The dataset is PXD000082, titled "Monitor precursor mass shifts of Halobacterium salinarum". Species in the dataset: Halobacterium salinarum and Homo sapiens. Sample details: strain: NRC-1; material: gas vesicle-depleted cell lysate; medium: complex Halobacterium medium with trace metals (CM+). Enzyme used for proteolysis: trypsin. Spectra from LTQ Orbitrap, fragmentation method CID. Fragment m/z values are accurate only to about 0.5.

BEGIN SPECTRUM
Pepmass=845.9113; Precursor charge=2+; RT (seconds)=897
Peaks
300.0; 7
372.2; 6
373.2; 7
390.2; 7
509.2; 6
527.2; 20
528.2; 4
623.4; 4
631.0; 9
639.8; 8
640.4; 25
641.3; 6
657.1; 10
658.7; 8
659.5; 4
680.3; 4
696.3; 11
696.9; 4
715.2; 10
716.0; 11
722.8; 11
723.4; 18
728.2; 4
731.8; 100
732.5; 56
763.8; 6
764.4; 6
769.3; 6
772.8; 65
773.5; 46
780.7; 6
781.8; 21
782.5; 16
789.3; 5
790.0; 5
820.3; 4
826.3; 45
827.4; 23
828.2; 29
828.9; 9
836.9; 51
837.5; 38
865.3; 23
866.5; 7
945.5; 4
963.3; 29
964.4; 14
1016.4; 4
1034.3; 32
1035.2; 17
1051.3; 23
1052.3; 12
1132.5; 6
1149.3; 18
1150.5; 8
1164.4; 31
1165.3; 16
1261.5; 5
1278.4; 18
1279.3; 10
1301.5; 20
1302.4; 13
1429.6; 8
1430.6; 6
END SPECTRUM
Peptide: IDAIEDAHGEIHQDK
Assignment confidence: 90%
Modified residues: none | Precursor error: +7.2 ppm | From protein: Phosphoglucomutase/phospho-mannomutase (pmm, Q9HN30) | Order not shown by the fragments: none
Peak labels: 300.0 [b3], 373.2 [y3-NH3], 390.2 [y3], 527.2 [y4], 528.2 [y4+i], 639.8 [y11²⁺], 657.1 [b6], 696.3 [y12²⁺], 715.2 [b13²⁺], 722.8 [y13-H2O²⁺], 728.2 [b7], 731.8 [y13²⁺], 769.3 [y6], 772.8 [b14²⁺], 789.3 [y14²⁺], 826.3 [y7], 827.4 [y7+i], 836.9 [precursor-H2O²⁺], 865.3 [b8], 963.3 [y8], 964.4 [y8+i], 1016.4 [y9-H2O], 1034.3 [y9], 1035.2 [y9+i], 1051.3 [b10], 1052.3 [b10+i], 1132.5 [y10-NH3], 1149.3 [y10], 1164.4 [b11], 1165.3 [b11+i], 1261.5 [y11-NH3], 1278.4 [y11], 1279.3 [y11+i], 1301.5 [b12], 1302.4 [b12+i], 1429.6 [b13], 1430.6 [b13+i]